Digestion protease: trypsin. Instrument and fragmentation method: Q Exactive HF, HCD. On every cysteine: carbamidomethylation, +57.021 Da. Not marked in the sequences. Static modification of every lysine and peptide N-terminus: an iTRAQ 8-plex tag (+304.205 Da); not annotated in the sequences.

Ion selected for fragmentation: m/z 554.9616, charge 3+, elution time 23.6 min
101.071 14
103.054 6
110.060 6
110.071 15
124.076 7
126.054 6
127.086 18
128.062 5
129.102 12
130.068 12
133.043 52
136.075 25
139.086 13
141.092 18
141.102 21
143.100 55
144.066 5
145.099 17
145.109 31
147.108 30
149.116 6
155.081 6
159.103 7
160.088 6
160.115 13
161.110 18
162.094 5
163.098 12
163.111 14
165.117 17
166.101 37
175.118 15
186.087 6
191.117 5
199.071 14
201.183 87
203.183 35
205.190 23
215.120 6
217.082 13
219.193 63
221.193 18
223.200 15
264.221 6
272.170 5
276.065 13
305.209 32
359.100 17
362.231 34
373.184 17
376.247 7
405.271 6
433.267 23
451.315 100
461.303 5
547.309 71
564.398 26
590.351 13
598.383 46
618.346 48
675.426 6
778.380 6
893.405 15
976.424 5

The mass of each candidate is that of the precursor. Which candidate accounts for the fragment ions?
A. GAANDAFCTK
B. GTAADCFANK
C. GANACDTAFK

Answer: C (GANACDTAFK).

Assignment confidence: 99%
What each peak is: y1 at 451.315, b3 at 547.309, imm(C(cam)) at 133.043, b4 at 618.346, y2 at 598.383, b1 at 362.231, tag ion at 305.209, b2 at 433.267, b6 at 893.405, a4 at 590.351, b5 at 778.380, a2 at 405.271